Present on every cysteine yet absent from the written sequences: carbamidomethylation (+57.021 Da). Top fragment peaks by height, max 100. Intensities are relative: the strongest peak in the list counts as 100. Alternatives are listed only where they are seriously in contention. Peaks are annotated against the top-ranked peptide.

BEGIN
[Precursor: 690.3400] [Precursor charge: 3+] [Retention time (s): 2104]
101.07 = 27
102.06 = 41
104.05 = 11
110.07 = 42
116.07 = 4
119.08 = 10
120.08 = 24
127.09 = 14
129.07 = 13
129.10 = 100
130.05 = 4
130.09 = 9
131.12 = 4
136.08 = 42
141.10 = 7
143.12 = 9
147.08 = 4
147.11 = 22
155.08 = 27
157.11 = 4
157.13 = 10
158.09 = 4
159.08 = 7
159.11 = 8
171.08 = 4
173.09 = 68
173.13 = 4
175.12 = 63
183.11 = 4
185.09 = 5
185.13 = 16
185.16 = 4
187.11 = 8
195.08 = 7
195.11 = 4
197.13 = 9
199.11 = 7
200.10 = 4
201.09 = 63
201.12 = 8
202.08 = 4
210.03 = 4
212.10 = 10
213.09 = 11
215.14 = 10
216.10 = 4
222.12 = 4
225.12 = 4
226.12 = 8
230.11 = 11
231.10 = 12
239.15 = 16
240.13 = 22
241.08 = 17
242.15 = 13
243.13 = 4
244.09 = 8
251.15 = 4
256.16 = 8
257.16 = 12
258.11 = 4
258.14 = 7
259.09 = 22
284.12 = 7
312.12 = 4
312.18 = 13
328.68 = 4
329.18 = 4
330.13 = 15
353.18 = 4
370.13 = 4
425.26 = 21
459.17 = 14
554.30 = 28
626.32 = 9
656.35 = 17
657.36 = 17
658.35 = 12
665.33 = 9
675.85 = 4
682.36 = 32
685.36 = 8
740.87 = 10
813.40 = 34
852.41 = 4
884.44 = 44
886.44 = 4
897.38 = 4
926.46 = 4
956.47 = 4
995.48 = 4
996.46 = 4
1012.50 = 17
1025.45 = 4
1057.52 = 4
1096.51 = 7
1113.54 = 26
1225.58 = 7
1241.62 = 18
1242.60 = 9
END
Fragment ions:
175.12: y1
312.18: y2
425.26: y3
554.30: y4
682.36: y5
813.40: y6
884.44: y7
1012.50: y8
1113.54: y9
1241.62: y10
685.36: y11^2+
201.09: b2
330.13: b3
459.17: b4
956.47: b8
1057.52: b9
157.11: y1-H2O
158.09: y1-NH3
665.33: y5-NH3
995.48: y8-NH3
1096.51: y9-NH3
740.87: y12-NH3^2+
926.46: y15-NH3^2+
312.12: b3-H2O
173.09: a2
200.10: internal QA
212.10: internal QT-H2O
215.14: internal EI-CO
225.12: internal EI-H2O
230.11: internal QT
231.10: internal EE-CO
241.08: internal EE-H2O
242.15: internal IQ
243.13: internal EI
251.15: internal LH
257.16: internal QK
258.11: internal QE
259.09: internal EE
101.07: Imm-Q
102.06: Imm-E
104.05: Imm-M
110.07: Imm-H
Proposed peptides:
1. AEEEIQKQTQAMQELHR [almost certain, 99%]
Chemical formula: C85H141N27O31S | Monoisotopic mass: 2068.0008 Da | Observed mass: 2067.998 Da

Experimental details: The sample comes from Homo sapiens. The sample: material: peripheral blood mononuclear cells; treatment: untreated control; extract: cytoplasmic proteins; method: LC-MS/MS, Q Exactive. Protein digestion was performed with trypsin. Fragment ions were generated by HCD.